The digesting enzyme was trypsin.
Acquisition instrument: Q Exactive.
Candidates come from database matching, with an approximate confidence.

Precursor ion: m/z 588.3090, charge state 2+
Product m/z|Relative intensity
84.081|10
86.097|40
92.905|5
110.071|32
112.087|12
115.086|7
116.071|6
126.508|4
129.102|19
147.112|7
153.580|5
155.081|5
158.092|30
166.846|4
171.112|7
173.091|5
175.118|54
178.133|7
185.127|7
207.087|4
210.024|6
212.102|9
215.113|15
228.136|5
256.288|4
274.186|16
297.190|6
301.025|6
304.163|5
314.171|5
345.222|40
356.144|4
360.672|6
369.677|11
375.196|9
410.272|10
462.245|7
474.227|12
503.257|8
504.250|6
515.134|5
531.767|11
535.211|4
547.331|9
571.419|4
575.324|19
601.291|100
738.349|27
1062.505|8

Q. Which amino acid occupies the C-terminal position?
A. It is arginine (R).

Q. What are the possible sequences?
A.
1) LGGPLHPEAER (near certain)

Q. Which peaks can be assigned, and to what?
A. 175.118 [y1] | 304.163 [y2] | 375.196 [y3] | 601.291 [y5] | 738.349 [y6] | 369.677 [y6^2+] | 503.257 [y9^2+] | 531.767 [y10^2+] | 171.112 [b2] | 228.136 [b3] | 575.324 [b6] | 158.092 [y1-NH3] | 360.672 [y6-H2O^2+] | 547.331 [a6] | 155.081 [int GP] | 212.102 [int GGP] | 86.097 [imm L/I] | 110.071 [imm H] | 112.087 [imm R-NH3]

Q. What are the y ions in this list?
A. y1, y2, y3, y5, y6, y9 and y10.